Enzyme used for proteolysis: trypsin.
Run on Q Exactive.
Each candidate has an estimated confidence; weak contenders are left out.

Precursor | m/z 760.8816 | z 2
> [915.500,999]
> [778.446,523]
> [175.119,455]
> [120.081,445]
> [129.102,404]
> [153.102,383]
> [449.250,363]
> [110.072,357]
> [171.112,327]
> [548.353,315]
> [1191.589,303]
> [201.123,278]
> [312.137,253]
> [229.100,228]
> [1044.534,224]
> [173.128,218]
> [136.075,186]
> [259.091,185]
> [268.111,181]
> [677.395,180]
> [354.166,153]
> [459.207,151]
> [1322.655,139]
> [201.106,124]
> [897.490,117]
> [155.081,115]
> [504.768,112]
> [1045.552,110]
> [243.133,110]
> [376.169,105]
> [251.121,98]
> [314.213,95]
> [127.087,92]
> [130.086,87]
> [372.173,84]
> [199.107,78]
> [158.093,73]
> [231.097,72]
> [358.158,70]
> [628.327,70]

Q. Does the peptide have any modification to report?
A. No, nothing to report.

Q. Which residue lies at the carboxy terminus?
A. Residue: arginine (R).

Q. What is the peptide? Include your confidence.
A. TPMFEHTELFLR
Reliability: 0.99

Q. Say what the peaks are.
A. y7 at 915.500, y6 at 778.446, y1 at 175.119, immonium F at 120.081, y7-H2O++ at 449.250, immonium H at 110.072, a2 at 171.112, y4 at 548.353, b3-H2O at 312.137, int(PM) at 229.100, y8 at 1044.534, y5 at 677.395, b4-H2O at 459.207, y10 at 1322.655, int(PM-CO) at 201.106, y7-H2O at 897.490, int(EL) at 243.133, int(PMF) at 376.169, b2 at 199.107, y1-NH3 at 158.093, int(TE) at 231.097

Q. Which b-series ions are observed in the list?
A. b2.

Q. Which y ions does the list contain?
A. y1, y4, y5, y6, y7, y8 and y10.

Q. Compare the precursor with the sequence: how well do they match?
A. By calculation the m/z is 760.8819, which means an error of -0.5 ppm.

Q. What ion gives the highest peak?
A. m/z 915.500 is y7: the last 7 residues (HTELFLR), charge 1+.